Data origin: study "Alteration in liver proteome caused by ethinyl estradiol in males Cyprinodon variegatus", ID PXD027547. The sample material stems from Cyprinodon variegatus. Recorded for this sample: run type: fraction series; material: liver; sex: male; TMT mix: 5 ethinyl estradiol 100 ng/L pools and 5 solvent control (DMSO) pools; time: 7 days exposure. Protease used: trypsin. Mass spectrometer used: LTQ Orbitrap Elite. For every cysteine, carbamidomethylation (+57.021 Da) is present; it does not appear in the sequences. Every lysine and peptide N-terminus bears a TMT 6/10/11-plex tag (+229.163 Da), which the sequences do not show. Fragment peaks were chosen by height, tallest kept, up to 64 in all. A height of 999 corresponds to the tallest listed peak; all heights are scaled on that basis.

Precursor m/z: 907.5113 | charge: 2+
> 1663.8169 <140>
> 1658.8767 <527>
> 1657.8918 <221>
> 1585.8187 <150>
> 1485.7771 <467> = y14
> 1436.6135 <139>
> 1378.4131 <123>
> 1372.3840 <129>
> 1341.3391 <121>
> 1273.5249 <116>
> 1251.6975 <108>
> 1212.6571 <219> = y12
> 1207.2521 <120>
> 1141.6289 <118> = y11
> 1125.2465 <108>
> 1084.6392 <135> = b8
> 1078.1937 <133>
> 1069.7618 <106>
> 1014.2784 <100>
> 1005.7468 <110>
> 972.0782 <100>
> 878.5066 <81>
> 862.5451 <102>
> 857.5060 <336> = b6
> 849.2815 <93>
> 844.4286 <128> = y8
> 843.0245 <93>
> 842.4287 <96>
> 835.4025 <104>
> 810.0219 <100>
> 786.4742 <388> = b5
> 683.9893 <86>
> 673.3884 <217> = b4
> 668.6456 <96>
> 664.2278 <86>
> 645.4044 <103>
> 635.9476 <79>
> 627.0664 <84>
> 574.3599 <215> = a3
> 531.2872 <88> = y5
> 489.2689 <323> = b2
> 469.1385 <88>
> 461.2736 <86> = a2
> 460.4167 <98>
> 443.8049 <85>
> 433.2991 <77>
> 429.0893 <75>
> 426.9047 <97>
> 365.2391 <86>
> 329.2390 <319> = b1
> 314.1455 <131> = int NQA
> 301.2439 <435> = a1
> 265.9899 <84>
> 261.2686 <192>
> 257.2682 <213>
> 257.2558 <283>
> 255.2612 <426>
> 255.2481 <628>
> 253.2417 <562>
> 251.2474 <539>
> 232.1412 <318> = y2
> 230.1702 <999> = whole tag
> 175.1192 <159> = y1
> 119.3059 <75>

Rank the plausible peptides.
VCIALAINQAVAEGR (prob. 99%)

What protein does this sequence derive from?
Urocanate hydratase (A0A3Q2CGQ3), residues 519 to 533.

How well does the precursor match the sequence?
From the calculated m/z, 907.5114, an error of -0.1 ppm follows.

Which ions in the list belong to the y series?
y1, y2, y5, y8, y11, y12 and y14.